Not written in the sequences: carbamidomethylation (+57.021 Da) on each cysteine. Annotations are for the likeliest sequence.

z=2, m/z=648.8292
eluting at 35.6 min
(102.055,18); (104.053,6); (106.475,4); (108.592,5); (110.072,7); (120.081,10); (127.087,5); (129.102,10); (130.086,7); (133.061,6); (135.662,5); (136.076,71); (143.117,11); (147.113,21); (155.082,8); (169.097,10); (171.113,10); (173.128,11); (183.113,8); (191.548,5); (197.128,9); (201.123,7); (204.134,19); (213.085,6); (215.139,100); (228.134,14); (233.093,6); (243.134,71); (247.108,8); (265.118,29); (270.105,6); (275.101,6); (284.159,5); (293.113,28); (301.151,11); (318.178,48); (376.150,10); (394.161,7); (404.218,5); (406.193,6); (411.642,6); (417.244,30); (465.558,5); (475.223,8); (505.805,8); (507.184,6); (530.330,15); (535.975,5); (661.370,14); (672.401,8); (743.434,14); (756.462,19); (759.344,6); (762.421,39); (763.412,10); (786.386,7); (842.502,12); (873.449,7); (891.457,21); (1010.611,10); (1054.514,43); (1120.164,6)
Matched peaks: 102.055 (E immonium), 104.053 (M immonium), 129.102 (y1-H2O), 130.086 (y1-NH3), 136.076 (Y immonium), 147.113 (y1), 204.134 (y2), 215.139 (a2), 233.093 (internal TM), 243.134 (b2), 265.118 (internal EY-CO), 275.101 (internal EY-H2O), 293.113 (internal EY), 301.151 (y3-NH3), 318.178 (y3), 376.150 (internal YET-H2O), 394.161 (internal YET), 406.193 (b3), 417.244 (y4), 475.223 (internal ETMI), 530.330 (y5), 661.370 (y6), 762.421 (y7), 873.449 (y8-H2O), 891.457 (y8), 1054.514 (y9)
Likeliest peptide: LEYETMIVNGK
P(correct): 99%
Formula: C57H93N13O19S
Theoretical neutral mass: 1295.6431 Da
Precursor error: +0.5 ppm
Matched intensity: 69%
Backbone bonds with an ion: 9 of 10
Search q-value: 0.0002
Order not fixed by the main ion series: L1-E2

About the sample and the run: The digestion used trypsin. Spectra were acquired by HCD fragmentation; the instrument was Q Exactive HF.